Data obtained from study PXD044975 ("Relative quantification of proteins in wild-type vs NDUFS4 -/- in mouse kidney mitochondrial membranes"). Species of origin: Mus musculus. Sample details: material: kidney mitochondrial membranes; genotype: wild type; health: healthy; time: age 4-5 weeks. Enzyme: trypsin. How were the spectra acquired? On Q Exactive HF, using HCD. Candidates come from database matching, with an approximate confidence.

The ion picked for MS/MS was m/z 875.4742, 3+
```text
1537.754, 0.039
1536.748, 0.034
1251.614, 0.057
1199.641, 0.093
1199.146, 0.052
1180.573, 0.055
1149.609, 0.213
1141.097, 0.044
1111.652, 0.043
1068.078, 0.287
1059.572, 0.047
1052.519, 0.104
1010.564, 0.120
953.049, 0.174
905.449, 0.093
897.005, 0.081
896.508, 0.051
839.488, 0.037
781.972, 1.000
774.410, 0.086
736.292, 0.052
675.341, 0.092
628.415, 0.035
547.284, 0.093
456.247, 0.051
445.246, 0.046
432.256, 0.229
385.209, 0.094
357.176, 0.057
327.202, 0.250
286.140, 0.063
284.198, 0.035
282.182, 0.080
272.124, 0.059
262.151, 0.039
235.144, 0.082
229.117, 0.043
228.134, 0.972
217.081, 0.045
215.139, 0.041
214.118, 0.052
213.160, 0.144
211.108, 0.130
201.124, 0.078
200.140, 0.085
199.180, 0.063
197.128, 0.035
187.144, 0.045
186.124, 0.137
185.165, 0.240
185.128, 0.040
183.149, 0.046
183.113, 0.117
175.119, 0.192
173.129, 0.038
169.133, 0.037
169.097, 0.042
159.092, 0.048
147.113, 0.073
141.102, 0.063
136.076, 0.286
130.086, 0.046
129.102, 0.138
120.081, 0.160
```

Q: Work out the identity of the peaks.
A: 175.119 = y1 +R; 628.415 = y5; 1111.652 = y10; 781.972 = y14++; 839.488 = y15++ +D; 896.508 = y16++ +N; 953.049 = y17++ +L; 1010.564 = y18++ +D; 1068.078 = y19++ +N(deam); 1149.609 = y20++ +Y; 1199.146 = y21++ +V; 228.134 = b2 +IN; 327.202 = b3 +V; 1059.572 = y19-NH3++; 1141.097 = y20-NH3++; 211.108 = b2-NH3; 200.140 = a2; 169.133 = internal PV-CO; 186.124 = internal NV-CO; 197.128 = internal PV; 201.124 = internal DL-CO; 214.118 = internal NV; 217.081 = internal SE; 229.117 = internal DL; 357.176 = internal ENL; 136.076 = imm(Y); 897.005 = y16++ M+1; 1199.641 = y21++ M+1

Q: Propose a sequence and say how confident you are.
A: INVYN(deam)DLNDPVVRPLGSENLLLR 99%

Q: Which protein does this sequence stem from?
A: Phospholipid-transporting ATPase IH (Atp11a, P98197), residues 230 to 252 (other genes whose proteins hold it: 1).

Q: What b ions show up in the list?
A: b2 and b3.

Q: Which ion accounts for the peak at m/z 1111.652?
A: m/z 1111.652 is assigned as y10, that is, the last 10 residues (PLGSENLLLR), charge 1+.